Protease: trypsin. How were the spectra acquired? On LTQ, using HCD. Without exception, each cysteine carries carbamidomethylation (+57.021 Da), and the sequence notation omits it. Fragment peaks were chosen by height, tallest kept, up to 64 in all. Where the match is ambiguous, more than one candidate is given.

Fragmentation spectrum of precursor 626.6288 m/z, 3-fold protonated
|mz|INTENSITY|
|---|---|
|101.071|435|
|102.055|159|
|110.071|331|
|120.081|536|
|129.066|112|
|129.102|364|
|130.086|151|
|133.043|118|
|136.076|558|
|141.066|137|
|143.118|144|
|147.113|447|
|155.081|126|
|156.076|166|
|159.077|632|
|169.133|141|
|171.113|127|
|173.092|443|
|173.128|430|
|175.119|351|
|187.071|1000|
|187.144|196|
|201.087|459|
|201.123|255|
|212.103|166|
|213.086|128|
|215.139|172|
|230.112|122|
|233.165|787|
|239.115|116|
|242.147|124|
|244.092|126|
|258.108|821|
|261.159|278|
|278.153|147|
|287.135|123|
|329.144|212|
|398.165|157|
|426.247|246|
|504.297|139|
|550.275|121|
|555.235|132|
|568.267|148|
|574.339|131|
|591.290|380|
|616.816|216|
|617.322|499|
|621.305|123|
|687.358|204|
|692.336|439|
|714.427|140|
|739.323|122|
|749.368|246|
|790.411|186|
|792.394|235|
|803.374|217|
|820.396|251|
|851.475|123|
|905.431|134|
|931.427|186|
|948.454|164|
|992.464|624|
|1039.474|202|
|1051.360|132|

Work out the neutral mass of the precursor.
1876.865 Da, from (m/z − 1.00728) × 3.

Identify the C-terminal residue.
Lysine [K].

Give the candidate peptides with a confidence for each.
{"DAAASAQDSLQQTGQQMK": 0.99}

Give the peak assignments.
imm(Q) = 101.071 | y(1)-H2O = 129.102 | y(1)-NH3 = 130.086 | y(1) = 147.113 | a(2) = 159.077 | b(2) = 187.071 | a(3) = 230.112 | b(3) = 258.108 | y(2) = 278.153 | SAQ internal = 287.135 | b(4) = 329.144 | b(5)-H2O = 398.165 | y(5) = 591.290 | y(6) = 692.336 | y(7)-NH3 = 803.374 | y(7) = 820.396 | y(8)-NH3 = 931.427 | y(8) = 948.454

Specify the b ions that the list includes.
b2, b3 and b4.